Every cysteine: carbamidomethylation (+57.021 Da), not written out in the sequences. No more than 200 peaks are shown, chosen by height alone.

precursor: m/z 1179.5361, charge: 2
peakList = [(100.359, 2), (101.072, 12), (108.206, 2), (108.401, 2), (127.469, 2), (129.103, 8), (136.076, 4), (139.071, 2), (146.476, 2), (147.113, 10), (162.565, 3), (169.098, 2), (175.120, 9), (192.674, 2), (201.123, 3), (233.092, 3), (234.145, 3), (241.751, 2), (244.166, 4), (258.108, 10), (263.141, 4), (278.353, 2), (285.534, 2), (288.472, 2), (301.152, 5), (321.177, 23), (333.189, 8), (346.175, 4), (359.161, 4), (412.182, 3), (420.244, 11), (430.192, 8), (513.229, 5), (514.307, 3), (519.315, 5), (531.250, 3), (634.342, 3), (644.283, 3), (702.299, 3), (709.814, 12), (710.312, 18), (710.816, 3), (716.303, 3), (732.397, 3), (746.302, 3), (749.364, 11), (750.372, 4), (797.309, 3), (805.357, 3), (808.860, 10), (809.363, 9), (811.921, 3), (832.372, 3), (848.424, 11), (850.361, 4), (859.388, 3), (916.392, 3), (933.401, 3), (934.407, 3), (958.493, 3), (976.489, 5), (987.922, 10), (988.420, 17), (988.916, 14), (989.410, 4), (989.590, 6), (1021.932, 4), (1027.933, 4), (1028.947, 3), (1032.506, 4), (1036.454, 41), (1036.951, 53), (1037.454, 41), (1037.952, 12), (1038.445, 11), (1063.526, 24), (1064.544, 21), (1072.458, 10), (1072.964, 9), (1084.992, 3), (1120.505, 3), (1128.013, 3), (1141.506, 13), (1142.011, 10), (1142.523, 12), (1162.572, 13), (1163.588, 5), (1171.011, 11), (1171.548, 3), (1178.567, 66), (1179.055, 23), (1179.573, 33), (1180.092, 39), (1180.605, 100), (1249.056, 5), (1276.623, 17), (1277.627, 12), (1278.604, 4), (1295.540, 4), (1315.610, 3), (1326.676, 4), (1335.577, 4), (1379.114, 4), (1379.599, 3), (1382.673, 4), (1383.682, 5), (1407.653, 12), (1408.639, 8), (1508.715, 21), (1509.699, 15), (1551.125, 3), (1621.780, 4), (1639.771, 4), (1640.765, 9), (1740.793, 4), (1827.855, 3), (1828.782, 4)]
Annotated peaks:
mz,ion
147.113,y1
234.145,y2
321.177,y3
420.244,y4
519.315,y5
634.342,y6
749.364,y7
848.424,y8
976.489,y9
1063.526,y10
1162.572,y11
1276.623,y12
1407.653,y13
1508.715,y14
1639.771,y15
1740.793,y16
1827.855,y17
301.152,b3
430.192,b4
531.250,b5
850.361,b8
1295.540,b12
129.103,y1-H2O
958.493,y9-H2O
1621.780,y15-H2O
1084.992,y20-NH3²⁺
1120.505,y21-NH3²⁺
412.182,b4-H2O
513.229,b5-H2O
702.299,b7-NH3
933.401,b9-H2O
1171.011,precursor-NH3²⁺
101.072,Imm-Q
750.372,y7 13C
934.407,b9-H2O 13C
1277.627,y12 13C
Candidate: TAQETSTMTMNVSQVDDVVSSK, good
Modified residues: none
Chemical formula: C94H160N26O40S2
Monoisotopic mass: 2357.0727 Da
Protein match: Protein ELYS (AHCTF1, Q8WYP5)
Observed mass: 2357.058 Da
Order not fixed by the main ion series: T1-Q3

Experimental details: The sample analysed here came from Homo sapiens. Conditions of this sample: material: cell line; strain: A2780. Enzyme: trypsin. Fragmentation | HCD.